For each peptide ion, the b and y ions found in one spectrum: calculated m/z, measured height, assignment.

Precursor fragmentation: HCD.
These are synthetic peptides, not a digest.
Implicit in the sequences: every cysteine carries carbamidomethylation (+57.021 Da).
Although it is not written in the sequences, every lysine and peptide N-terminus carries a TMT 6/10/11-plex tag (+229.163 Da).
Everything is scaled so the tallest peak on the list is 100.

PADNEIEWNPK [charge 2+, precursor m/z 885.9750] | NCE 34
376.276 13 y1
398.260 9 b2
473.328 100 y2
513.287 46 b3
587.371 18 y3
627.330 7 b4
756.373 21 b5
773.451 14 y4
869.457 14 b6
902.493 8 y5
998.499 22 b7
1015.577 4 y6
1144.620 1 y7
1184.578 9 b8
1258.663 7 y8
1298.621 16 b9
1373.690 1 y9

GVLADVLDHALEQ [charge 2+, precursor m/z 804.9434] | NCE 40
287.192 8 b1
386.260 19 b2
499.344 20 b3
570.381 15 b4
575.327 49 b9 2+
610.845 17 b10 2+
667.388 2 b11 2+
685.408 94 b5
784.477 43 b6
897.561 18 b7
1012.588 100 b8

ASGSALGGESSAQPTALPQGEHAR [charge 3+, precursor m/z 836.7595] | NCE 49
175.119 17 y1
246.156 6 y2
301.207 18 b1
383.215 13 y3
388.239 12 b2
445.261 18 b3
512.258 2 y4
532.293 57 b4
569.279 6 y5
603.330 100 b5
697.338 5 y6
716.414 32 b6
773.435 22 b7
794.390 22 y7
830.457 22 b8
907.474 3 y8
959.500 9 b9
978.512 4 y9
1046.532 3 b10
1079.559 3 y10
1133.564 3 b11
1176.612 8 y11

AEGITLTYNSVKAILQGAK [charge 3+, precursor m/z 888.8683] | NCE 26
301.207 22 b1
376.276 44 y1
430.250 33 b2
487.271 22 b3
504.334 56 y3
600.355 33 b4
632.393 56 y4
643.932 33 y8 2+
693.466 11 y9 2+
701.403 22 b5
736.982 22 y10 2+
745.477 67 y5
794.003 11 y11 2+
814.487 22 b6
858.561 33 y6
868.503 78 b12 2+
875.535 22 y12 2+
904.022 78 b13 2+
915.535 22 b7
926.059 22 y13 2+
929.598 44 y7
960.564 100 b14 2+
982.601 22 y14 2+
1017.106 67 b15 2+
1033.125 44 y15 2+
1081.135 44 b16 2+
1089.667 11 y16 2+
1109.646 22 b17 2+
1118.177 56 y17 2+
1145.165 33 b18 2+
1182.699 33 y18 2+
1286.856 22 y8
1378.742 11 b11

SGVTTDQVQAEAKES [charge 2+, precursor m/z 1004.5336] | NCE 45
317.202 51 b1
374.224 91 b2
473.292 67 b3
574.340 36 b4
592.350 20 y3
663.387 23 y4
675.387 12 b5
790.414 100 b6
792.430 10 y5
863.467 14 y6
918.473 38 b7
991.526 5 y7
1017.541 14 b8
1145.600 10 b9

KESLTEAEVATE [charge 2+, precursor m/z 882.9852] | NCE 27
148.060 4 y1
249.108 11 y2
320.145 3 y3
419.214 2 y4
573.842 14 b6 2+
609.361 19 b7 2+
673.882 100 b8 2+
716.471 2 b2
723.416 79 b9 2+
758.935 73 b10 2+
803.503 2 b3
809.459 22 b11 2+
916.587 2 b4
1146.677 3 b6
1217.714 3 b7
1346.757 10 b8
1445.825 4 b9
1516.862 2 b10

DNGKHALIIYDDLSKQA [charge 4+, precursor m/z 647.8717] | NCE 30
218.114 14 y2
337.531 9 b5 3+
361.210 36 b6 3+
398.905 86 b7 3+
436.599 95 b8 3+
437.263 23 b4 2+
474.294 45 b9 3+
505.793 9 b5 2+
528.648 9 b10 3+
541.311 18 b6 2+
566.991 32 b11 3+
575.371 32 y3
597.853 45 b7 2+
605.333 100 b12 3+
643.028 14 b13 3+
654.395 77 b8 2+
662.403 73 y4
710.937 50 b9 2+
775.488 9 y5
791.124 36 b15 3+
792.469 9 b10 2+
849.983 14 b11 2+
890.514 9 y6
907.496 59 b12 2+
964.038 5 b13 2+
1005.541 9 y7
1168.605 9 y8

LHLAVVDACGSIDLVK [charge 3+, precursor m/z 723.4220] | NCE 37
240.660 5 b2 2+
297.202 31 b3 2+
332.721 87 b4 2+
343.254 8 b1
376.276 85 y1
382.255 65 b5 2+
431.789 14 b6 2+
475.344 66 y2
480.313 37 b2
489.303 100 b7 2+
524.821 28 b8 2+
588.428 47 y3
593.397 24 b3
596.334 1 y9 2+
604.837 7 b9 2+
633.347 6 b10 2+
664.434 53 b4
676.863 4 b11 2+
703.455 84 y4
763.503 44 b5
790.919 6 b13 2+
816.539 21 y5
862.571 22 b6
903.571 11 y6
960.593 24 y7
977.598 29 b7
1048.635 19 b8
1120.623 9 y8
1191.661 3 y9
1208.666 3 b9
1265.687 2 b10
1306.687 4 y10
1352.719 2 b11
1405.756 1 y11

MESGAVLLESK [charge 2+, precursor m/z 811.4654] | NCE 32
361.211 52 b1
376.276 43 y1
459.297 2 y6 2+
463.308 100 y2
490.253 67 b2
577.285 24 b3
592.350 54 y3
634.307 22 b4
705.344 56 b5
705.434 40 y4
804.412 93 b6
818.518 67 y5
917.496 66 b7
988.624 12 y7
1030.580 43 b8
1045.646 24 y8
1132.677 43 y9
1159.623 49 b9
1246.655 11 b10
1261.720 32 y10